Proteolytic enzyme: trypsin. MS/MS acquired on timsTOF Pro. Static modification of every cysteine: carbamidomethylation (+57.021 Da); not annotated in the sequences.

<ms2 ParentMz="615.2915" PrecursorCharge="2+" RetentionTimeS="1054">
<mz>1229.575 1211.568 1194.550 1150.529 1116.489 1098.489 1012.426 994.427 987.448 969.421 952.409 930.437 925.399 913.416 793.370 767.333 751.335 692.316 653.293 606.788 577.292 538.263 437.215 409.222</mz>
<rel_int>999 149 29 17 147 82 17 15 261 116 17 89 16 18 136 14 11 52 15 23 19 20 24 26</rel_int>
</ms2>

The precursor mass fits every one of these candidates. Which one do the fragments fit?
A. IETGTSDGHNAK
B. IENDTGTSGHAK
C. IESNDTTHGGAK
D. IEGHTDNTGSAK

Answer D: IEGHTDNTGSAK. Matched b and y fragment ions: 3 for A, 4 for B, 3 for C and 12 for D.

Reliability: near certain, 99%
Identified fragments: 409.222 a4, 437.215 b4, 538.263 b5, 577.292 y6, 606.788 p-NH3++, 653.293 b6, 692.316 y7, 767.333 b7, 793.370 y8, 913.416 y9-NH3, 925.399 b9, 930.437 y9, 987.448 y10, 994.427 b10-H2O, 1012.426 b10, 1098.489 y11-H2O, 1116.489 y11, 1229.575 p